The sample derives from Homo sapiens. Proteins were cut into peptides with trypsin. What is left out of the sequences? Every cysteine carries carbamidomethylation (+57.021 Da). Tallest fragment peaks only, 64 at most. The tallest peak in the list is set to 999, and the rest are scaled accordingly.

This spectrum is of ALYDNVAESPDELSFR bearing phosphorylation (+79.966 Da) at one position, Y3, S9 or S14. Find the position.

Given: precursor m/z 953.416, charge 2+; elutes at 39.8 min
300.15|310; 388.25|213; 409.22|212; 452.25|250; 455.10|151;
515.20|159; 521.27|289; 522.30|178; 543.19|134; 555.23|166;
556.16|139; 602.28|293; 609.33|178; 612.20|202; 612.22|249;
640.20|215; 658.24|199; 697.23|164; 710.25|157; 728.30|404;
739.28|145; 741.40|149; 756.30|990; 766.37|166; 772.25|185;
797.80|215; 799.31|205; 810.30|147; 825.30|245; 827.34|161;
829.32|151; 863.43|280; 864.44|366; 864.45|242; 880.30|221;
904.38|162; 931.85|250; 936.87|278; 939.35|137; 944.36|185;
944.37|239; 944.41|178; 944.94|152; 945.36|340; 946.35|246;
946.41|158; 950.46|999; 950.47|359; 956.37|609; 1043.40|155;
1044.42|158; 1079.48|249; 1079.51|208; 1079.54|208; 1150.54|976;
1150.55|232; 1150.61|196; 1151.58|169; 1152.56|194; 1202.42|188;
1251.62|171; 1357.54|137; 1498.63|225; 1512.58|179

For b6+ at 756.30, y8+ at 950.46 and y10+ at 1150.54, Y3 gives a match and placement on S9 gives none. Y3 fits b6+ at 756.30, y8+ at 950.46 and y10+ at 1150.54; the alternative, S14, fails to. The site is Y3: ALY(ph)DNVAESPDELSFR.

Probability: 99%
Matched peaks:
409.22	y3+
522.30	y4+
766.37	y6+
863.43	y7+
950.46	y8+
1079.51	y9+
1150.54	y10+
543.19	b4+
756.30	b6+
827.34	b7+
956.37	b8+
1043.40	b9+
640.20	b5-NH3+
739.28	b6-NH3+
810.30	b7-NH3+
939.35	b8-NH3+
728.30	a6+
944.41	prec-H2O++